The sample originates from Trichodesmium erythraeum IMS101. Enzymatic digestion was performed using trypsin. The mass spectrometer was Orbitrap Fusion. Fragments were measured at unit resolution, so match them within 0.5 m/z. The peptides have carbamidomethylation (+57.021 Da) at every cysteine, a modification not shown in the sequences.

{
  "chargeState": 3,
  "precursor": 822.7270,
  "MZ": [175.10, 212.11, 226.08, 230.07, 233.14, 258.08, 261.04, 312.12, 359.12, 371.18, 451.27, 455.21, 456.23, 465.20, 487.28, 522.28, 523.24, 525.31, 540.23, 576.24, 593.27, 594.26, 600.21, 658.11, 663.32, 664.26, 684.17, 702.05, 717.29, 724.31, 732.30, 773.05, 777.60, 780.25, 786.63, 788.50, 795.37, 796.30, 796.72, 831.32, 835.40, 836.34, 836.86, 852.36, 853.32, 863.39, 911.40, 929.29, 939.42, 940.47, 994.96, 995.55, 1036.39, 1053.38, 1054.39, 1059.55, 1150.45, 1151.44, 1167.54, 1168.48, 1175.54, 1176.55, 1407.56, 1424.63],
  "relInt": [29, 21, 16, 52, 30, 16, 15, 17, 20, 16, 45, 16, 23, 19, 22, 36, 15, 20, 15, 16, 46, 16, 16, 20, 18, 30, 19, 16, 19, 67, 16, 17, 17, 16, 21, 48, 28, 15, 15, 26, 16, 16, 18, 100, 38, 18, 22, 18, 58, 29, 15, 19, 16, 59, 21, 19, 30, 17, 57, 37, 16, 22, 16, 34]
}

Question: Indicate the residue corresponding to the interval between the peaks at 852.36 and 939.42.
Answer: The gap is 87.06, which matches serine (S), residue mass 87.03.

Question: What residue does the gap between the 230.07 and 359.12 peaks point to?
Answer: The peaks are 129.05 apart, matching glutamate (E) with residue mass 129.04.

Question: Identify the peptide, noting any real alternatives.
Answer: TQEQLNNTIGSLNNSGAMAAFER (confidence 99%)

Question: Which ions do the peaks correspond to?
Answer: 175.10 = y1, 451.27 = y3, 226.08 = y3²⁺, 522.28 = y4, 593.27 = y5, 724.31 = y6, 795.37 = y7, 852.36 = y8, 939.42 = y9, 1053.38 = y10, 1167.54 = y11, 684.17 = y13²⁺, 1424.63 = y14, 230.07 = b2, 359.12 = b3, 487.28 = b4, 600.21 = b5, 929.29 = b8, 836.86 = b16²⁺, 576.24 = y5-NH3, 835.40 = y8-NH3, 1036.39 = y10-NH3, 212.11 = b2-H2O, 911.40 = b8-H2O, 523.24 = y4+i, 594.26 = y5+i, 796.30 = y7+i, 853.32 = y8+i, 940.47 = y9+i, 1054.39 = y10+i, 1168.48 = y11+i